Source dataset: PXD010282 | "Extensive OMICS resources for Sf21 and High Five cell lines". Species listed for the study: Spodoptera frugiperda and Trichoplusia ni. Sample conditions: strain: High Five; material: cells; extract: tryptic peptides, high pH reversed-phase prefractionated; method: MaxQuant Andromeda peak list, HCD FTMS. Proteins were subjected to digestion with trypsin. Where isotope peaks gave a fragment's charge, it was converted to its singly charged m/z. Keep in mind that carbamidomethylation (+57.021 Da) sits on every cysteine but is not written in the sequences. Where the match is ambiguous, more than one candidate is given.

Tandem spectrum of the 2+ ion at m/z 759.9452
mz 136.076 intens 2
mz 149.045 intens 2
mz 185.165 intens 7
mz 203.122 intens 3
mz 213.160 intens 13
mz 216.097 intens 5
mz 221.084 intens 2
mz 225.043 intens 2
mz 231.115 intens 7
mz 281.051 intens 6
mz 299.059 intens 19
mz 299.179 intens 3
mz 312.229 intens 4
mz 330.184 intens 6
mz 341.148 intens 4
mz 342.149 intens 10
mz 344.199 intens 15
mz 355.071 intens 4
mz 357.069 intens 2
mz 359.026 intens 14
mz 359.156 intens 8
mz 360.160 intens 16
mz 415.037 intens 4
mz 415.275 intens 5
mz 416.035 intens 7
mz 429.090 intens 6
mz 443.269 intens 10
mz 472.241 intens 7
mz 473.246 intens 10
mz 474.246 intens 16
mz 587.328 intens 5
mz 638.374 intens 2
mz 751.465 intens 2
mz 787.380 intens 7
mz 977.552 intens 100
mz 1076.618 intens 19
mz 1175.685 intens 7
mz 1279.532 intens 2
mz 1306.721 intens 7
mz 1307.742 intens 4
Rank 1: LVMVVPEIHALAAR - 90%
PTMs: none
Calculated monoisotopic mass: 1517.8752 Da
Intensity explained: 54%
Backbone bonds with an ion: 6 of 13
Order taken from the database: L1-V2, P6-E7, H9-R14
Peaks accounted for:
mz 136.076 intens 2 [unassigned]
mz 149.045 intens 2 [unassigned]
mz 185.165 intens 7 [a2+]
mz 203.122 intens 3 [internal-VM-CO]
mz 213.160 intens 13 [b2+]
mz 216.097 intens 5 [unassigned]
mz 221.084 intens 2 [unassigned]
mz 225.043 intens 2 [unassigned]
mz 231.115 intens 7 [internal-VM]
mz 281.051 intens 6 [unassigned]
mz 299.059 intens 19 [unassigned]
mz 299.179 intens 3 [unassigned]
mz 312.229 intens 4 [unassigned]
mz 330.184 intens 6 [internal-VMV]
mz 341.148 intens 4 [unassigned]
mz 342.149 intens 10 [unassigned]
mz 344.199 intens 15 [b3+]
mz 355.071 intens 4 [unassigned]
mz 357.069 intens 2 [unassigned]
mz 359.026 intens 14 [unassigned]
mz 359.156 intens 8 [unassigned]
mz 360.160 intens 16 [unassigned]
mz 415.037 intens 4 [unassigned]
mz 415.275 intens 5 [a4+]
mz 416.035 intens 7 [unassigned]
mz 429.090 intens 6 [unassigned]
mz 443.269 intens 10 [b4+]
mz 472.241 intens 7 [unassigned]
mz 473.246 intens 10 [unassigned]
mz 474.246 intens 16 [unassigned]
mz 587.328 intens 5 [unassigned]
mz 638.374 intens 2 [y6+]
mz 751.465 intens 2 [y7+]
mz 787.380 intens 7 [unassigned]
mz 977.552 intens 100 [y9+]
mz 1076.618 intens 19 [y10+]
mz 1175.685 intens 7 [y11+]
mz 1279.532 intens 2 [unassigned]
mz 1306.721 intens 7 [y12+]
mz 1307.742 intens 4 [unassigned]